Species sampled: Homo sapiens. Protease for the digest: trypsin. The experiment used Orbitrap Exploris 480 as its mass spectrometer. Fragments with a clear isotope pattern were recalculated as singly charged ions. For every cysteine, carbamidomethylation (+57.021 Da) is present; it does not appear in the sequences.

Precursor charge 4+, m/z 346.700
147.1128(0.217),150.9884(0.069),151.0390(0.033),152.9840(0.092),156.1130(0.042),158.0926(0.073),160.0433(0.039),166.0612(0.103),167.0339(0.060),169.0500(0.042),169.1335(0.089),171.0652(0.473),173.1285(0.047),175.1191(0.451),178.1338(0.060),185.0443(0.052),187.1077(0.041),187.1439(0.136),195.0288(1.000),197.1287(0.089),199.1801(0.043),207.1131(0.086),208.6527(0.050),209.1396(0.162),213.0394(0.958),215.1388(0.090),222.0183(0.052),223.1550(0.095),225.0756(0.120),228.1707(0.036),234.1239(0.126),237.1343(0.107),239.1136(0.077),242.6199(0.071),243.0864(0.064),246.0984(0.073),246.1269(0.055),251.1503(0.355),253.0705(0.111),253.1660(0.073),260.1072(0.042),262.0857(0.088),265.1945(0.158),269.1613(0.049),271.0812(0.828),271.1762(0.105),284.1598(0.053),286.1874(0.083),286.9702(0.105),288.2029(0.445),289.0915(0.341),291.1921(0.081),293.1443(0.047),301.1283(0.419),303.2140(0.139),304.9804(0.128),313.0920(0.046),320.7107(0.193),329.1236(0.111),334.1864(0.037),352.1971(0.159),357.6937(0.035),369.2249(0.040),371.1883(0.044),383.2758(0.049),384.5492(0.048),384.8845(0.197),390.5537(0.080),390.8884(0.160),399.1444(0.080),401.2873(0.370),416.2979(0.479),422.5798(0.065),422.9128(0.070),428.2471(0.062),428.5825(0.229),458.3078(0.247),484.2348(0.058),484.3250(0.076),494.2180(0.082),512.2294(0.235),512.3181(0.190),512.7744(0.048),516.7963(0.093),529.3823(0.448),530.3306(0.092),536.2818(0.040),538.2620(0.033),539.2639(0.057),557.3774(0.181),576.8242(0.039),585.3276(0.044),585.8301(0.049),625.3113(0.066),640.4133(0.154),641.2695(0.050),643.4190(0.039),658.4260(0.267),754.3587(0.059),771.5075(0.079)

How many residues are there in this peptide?
A total of 11 residues.

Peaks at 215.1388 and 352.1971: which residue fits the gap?
For a gap of 137.0583, the match is histidine (H), with residue mass 137.0589.

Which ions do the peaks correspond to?
147.1128 y1 +K, 303.2140 y2 +R, 416.2979 y3 +L, 208.6527 y3^2, 529.3823 y4 +L, 265.1945 y4^2, 658.4260 y5 +E, 771.5075 y6 +L, 516.7963 y8^2 +TC, 585.3276 y9^2 +H, 390.5537 y9^3, 428.2471 y10^3 +L, 215.1388 b2 +TL, 352.1971 b3 +H, 286.1874 y2-17, 640.4133 y5-18, 320.7107 y5-18^2, 197.1287 b2-18, 334.1864 b3-18, 187.1439 a2, 383.2758 internal LLR, 399.1444 internal HTC, 512.2294 internal LHTC, 512.3181 internal ELLR, 585.8301 y9^2+i

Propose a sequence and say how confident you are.
TLHTCLELLRK [99%]